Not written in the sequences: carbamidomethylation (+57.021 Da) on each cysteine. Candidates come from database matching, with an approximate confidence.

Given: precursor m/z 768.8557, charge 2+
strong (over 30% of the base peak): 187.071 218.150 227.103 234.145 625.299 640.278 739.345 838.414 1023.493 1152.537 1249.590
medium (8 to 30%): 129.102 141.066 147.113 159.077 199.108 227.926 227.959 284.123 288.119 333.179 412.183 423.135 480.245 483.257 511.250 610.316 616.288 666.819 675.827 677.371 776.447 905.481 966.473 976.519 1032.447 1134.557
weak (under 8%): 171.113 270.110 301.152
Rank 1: GETPEGQVVCFDAK
Probability: 0.99
Elemental formula: C65H101N17O24S; Precursor error: +2.8 ppm; Explained intensity: 85%; Bonds covered: 12 of 13; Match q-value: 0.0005; Specificity: one end was not made by the enzyme
Marked peaks:
129.10	y1-H2O
147.11	y1
159.08	a2
171.11	internal-TP-CO
187.07	b2
199.11	internal-TP
218.15	y2
227.10	internal-PE
270.11	b3-H2O
284.12	internal-PEG
288.12	b3
333.18	y3
412.18	internal-PEGQ
423.14	internal-CFD
480.25	y4
511.25	internal-PEGQV
610.32	internal-PEGQVV
616.29	y11-H2O 2+
625.30	y11 2+
640.28	y5
666.82	y12-H2O 2+
675.83	y12 2+
739.35	y6
838.41	y7
966.47	y8
1023.49	y9
1152.54	y10
1249.59	y11

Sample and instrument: Species listed for the study: Mus musculus and Heterocephalus glaber. Protein cleavage by trypsin. The fragmentation method was HCD, and the measurements were made on Orbitrap Exploris 480.